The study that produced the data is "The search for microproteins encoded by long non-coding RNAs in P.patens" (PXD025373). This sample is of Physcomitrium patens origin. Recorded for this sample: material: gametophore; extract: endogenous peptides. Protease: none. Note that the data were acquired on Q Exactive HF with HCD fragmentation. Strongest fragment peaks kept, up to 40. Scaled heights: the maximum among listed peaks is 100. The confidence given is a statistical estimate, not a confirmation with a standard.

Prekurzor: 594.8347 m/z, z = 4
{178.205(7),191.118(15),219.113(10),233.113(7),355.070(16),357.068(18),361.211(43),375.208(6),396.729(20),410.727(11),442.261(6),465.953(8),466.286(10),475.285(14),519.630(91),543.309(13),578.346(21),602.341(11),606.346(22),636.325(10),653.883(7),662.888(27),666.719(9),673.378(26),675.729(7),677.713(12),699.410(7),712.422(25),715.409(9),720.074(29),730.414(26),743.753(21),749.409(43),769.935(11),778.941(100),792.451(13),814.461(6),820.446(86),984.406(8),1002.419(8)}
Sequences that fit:
- FAGRFGLAPSANRKSTAGLKLVD: probable, 90%
PTMs: none
Mass error: +1.0 ppm
Intensity explained: 62%
Precursor neutral mass: 2375.310 Da
Order not fixed by the main ion series: G3-G6, S10-K20, V22-D23
Ion assignments:
778.94  y15++
519.63  y15+++
820.45  b8
749.41  b7
720.07  y21+++
730.41  y14++
743.75  y22+++
191.12  a2
543.31  y16+++
792.45  a8
677.71  b20+++
410.73  b8++
769.94  y15-H2O++
636.33  b6
219.11  b2
715.41  b21+++
233.11  y2
814.46  y16++
375.21  b7++